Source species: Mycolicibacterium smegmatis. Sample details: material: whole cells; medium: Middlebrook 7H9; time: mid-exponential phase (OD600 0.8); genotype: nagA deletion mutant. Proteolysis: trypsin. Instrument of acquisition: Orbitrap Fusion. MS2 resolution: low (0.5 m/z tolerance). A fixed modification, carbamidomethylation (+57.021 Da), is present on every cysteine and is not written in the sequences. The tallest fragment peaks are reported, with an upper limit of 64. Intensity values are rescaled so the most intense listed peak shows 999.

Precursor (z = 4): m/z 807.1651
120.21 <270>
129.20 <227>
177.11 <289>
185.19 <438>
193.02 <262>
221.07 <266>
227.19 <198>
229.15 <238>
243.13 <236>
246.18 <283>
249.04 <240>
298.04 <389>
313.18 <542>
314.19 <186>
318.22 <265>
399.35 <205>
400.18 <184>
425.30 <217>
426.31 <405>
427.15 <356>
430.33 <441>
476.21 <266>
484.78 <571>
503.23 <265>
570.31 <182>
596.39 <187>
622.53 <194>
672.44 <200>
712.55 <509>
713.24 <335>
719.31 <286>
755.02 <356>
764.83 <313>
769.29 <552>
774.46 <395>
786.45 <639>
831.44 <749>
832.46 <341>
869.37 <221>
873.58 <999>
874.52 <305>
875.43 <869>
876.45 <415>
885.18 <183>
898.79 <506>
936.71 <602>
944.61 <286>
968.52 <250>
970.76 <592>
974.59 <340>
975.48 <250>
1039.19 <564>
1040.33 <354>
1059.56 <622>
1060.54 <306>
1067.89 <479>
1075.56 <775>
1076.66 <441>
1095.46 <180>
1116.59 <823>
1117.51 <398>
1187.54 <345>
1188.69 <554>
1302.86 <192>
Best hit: LGFTDSDVEKPGSDKLIDAVVAHGTAGDIAAR
Est. probability: 90%
Monoisotopic mass: 3224.6313 Da | Share of listed intensity explained: 25% | Bond coverage: 11 of 31 | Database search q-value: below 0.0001 | Neutral mass: 3224.631 Da
Ion assignments: {"immonium F": 120.21, "y2-NH3": 229.15, "y2": 246.18, "b3": 318.22, "y4": 430.33, "y10++": 484.78, "y23+++": 755.02, "y16++": 769.29, "y8": 774.46, "y9": 831.44, "y9 isotope": 832.46, "y26+++": 869.37, "y28+++": 936.71, "y10": 968.52, "y22++": 1067.89}